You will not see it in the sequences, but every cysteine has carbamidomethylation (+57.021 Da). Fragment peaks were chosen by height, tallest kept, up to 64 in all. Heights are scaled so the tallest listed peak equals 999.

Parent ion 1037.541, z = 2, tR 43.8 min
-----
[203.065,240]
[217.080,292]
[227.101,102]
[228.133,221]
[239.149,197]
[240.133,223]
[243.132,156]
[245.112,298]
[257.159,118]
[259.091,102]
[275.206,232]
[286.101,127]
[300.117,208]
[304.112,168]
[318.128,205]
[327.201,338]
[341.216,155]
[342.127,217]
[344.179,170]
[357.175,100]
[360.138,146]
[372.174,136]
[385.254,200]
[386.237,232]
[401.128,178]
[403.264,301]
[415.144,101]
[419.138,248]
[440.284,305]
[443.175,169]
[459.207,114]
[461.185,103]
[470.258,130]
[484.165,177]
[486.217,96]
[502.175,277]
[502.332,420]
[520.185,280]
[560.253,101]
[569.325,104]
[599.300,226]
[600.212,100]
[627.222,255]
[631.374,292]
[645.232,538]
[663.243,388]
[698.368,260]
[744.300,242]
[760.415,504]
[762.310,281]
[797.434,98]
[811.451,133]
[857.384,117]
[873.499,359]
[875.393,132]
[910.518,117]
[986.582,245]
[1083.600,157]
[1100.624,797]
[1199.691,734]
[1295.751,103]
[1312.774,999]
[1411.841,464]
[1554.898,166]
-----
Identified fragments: y2 +KK 275.21, y3 +Q 403.26, y4 +V 502.33, y5 +E 631.37, y6 +E 760.42, y7 +I 873.50, y8 +L 986.58, y9 +N 1100.62, y10 +V 1199.69, y11 +L 1312.77, y12 +V 1411.84, y13 +E[+14.0157] 1554.90, b2 +SD 203.07, b3 +T 304.11, b4 +D 419.14, b5 +T 520.19, b6 +E[+14.0157] 663.24, b7 +V 762.31, b8 +L 875.39, y3-H2O 385.25, y3-NH3 386.24, y9-NH3 1083.60, y11-NH3 1295.75, b3-H2O 286.10, b4-H2O 401.13, b5-H2O 502.18, b6-H2O 645.23, b7-H2O 744.30, b8-H2O 857.38, int. DT 217.08, int. TE[+14.0157]-H2O 227.10, int. NL 228.13, int. E[+14.0157]V 243.13, int. TE[+14.0157] 245.11, int. QK 257.16, int. EE 259.09, int. TDT-H2O 300.12, int. TDT 318.13, int. LVN 327.20, int. NLI 341.22, int. DTE[+14.0157]-H2O 342.13, int. TE[+14.0157]V 344.18, int. EVQ 357.18, int. DTE[+14.0157] 360.14, int. IEE 372.17, int. LVNL 440.28, int. DTE[+14.0157]V 459.21, int. TDTE[+14.0157] 461.19, int. NLIE 470.26, int. EEVQ 486.22
Peptide matches:
#1 SDTDTE[+14.0157]VLVNLIEEVQKK [probable]
Modifications: methylation on E6
Molecular formula: C89H152N22O34
Monoisotopic mass: 2073.0841 Da
Bond coverage: 15 of 17
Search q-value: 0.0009
Observed mass: 2073.067 Da
Stretches of unproven order: S1-D2

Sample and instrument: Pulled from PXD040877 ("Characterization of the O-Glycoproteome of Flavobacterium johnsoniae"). Species of origin: Flavobacterium johnsoniae UW101. Sample conditions: strain: UW101; material: soluble fraction; extract: SDS-PAGE gel bands, trypsin digest. Protease used: trypsin. Analysis was carried out on Orbitrap Fusion Lumos.